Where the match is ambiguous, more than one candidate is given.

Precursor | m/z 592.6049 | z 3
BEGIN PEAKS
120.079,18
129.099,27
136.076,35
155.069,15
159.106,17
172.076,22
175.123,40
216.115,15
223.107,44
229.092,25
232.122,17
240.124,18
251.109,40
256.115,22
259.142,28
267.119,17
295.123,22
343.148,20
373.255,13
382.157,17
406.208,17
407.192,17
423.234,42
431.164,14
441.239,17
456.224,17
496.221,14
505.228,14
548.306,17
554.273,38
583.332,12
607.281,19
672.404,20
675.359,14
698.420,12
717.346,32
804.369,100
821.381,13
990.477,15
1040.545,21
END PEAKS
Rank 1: NGGNLGESGSVSYMFTR
Confidence in the match: 90%
Modified residues: none
Matched intensity: 41%
Source protein: Probable transcriptional regulatory protein Cgl1663/cg1872 (Cgl1663, Q8NPZ8)
Residues: 121-137
Taxon: Corynebacterium glutamicum
Neutral mass: 1774.793 Da
Fragment assignments: 120.079 = immonium F; 136.076 = immonium Y; 229.092 = b3; 259.142 = y2-NH3; 406.208 = y3-NH3; 423.234 = y3; 456.224 = b5; 496.221 = b6-NH3; 554.273 = y4; 717.346 = y5; 804.369 = y6; 990.477 = y8

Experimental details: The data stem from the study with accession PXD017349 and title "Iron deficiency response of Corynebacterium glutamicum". The specimen is from Corynebacterium glutamicum ATCC 13032. Recorded for this sample: strain: ATCC 13032; genotype: wild type; material: cells; medium: glucose minimal medium; time: late exponential phase; treatment: regular iron; dose: 36 µM iron. Protease: trypsin. Run on TripleTOF 6600.